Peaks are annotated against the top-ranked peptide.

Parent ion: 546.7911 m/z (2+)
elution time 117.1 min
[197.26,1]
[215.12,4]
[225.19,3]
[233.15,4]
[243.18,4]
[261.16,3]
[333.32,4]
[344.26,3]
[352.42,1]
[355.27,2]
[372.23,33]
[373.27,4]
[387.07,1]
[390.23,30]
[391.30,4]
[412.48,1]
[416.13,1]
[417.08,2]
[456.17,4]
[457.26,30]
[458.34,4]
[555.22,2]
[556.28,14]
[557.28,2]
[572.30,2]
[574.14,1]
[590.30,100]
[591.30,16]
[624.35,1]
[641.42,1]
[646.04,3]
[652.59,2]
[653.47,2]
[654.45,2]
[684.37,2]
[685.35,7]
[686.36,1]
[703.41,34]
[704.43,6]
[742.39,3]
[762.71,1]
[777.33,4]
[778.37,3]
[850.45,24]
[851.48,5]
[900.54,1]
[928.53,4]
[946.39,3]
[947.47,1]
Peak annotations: 215.12 = a2; 225.19 = b2-H2O; 243.18 = b2; 333.32 = y2; 372.23 = b3-H2O or y3-H2O; 390.23 = y3 or b3; 556.28 = b5-H2O; 557.28 = b5-H2O isotope; 572.30 = y5-H2O; 590.30 = y5; 591.30 = y5 isotope; 703.41 = y6; 704.43 = y6 isotope; 742.39 = b7-H2O; 850.45 = y7; 851.48 = y7 isotope; 928.53 = b8-H2O; 946.39 = b8; 947.47 = b8 isotope
Peptide: ELFLAEGWK 99%
Mods: none
Share of listed intensity explained: 75%
Source protein: Cis/trans isomerase (cti, Q6MMH8)
Protein positions: 329-337
Precursor neutral mass: 1091.568 Da
Order not fixed by the main ion series: E1-L2, A5-G7

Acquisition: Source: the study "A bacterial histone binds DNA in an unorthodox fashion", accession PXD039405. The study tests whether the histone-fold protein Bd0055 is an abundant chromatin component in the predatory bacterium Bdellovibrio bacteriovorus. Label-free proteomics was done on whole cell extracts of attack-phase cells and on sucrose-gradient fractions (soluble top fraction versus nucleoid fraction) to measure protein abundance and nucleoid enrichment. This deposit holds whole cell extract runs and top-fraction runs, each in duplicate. Sample details: organism: Bdellovibrio bacteriovorus; material: cells; extract: sucrose gradient top fraction (soluble cytosolic proteins); method: LTQ Orbitrap Velos, CID, 120 min stepped gradient. enzyme=trypsin. Fragmentation | CID. The fragment scans are low resolution (about ±0.5 m/z).